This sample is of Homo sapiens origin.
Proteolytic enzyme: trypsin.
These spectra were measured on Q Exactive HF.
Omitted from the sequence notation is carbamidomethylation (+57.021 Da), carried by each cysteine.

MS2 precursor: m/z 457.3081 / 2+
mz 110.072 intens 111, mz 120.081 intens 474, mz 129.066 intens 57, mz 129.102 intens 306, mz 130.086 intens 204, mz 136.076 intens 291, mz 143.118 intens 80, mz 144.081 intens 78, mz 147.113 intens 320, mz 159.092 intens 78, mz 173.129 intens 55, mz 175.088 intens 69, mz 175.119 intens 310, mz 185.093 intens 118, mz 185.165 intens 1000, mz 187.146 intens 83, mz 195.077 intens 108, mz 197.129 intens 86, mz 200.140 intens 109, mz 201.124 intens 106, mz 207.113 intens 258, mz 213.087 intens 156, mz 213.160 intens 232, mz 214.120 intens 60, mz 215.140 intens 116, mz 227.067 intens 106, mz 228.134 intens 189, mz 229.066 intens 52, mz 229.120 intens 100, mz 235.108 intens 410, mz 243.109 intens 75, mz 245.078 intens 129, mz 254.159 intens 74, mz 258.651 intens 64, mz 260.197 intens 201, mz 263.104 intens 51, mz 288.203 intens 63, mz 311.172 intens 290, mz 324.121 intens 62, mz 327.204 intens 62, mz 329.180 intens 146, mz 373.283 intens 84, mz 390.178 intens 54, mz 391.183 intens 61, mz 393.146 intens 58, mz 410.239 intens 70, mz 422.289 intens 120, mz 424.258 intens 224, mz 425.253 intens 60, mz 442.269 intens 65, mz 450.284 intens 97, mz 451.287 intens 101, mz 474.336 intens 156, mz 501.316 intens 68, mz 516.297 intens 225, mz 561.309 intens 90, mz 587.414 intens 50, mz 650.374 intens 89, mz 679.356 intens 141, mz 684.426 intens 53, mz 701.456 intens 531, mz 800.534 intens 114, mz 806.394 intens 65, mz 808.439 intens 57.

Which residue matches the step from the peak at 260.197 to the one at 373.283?
The gap amounts to 113.086; the matching residue is leucine or isoleucine (L/I) at residue mass 113.084.

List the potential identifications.
LVNITIIK 99%

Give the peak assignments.
129.102 → y1-H2O
130.086 → y1-NH3
147.113 → y1
185.165 → a2
213.160 → b2
260.197 → y2
311.172 → int NIT-H2O
327.204 → b3
329.180 → int NIT
373.283 → y3
442.269 → int NITI
474.336 → y4
587.414 → y5
684.426 → y6-NH3
701.456 → y6
800.534 → y7

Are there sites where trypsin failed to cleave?
No missed sites.

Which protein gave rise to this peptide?
Integrin beta-4 (ITGB4, P16144), residues 978 to 985; the same sequence is also encoded elsewhere (other genes: 1).

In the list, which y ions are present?
y1, y2, y3, y4, y5, y6 and y7.

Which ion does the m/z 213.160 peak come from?
Peak at m/z 213.160, assigned b2: the first 2 residues (LV), charge 1+.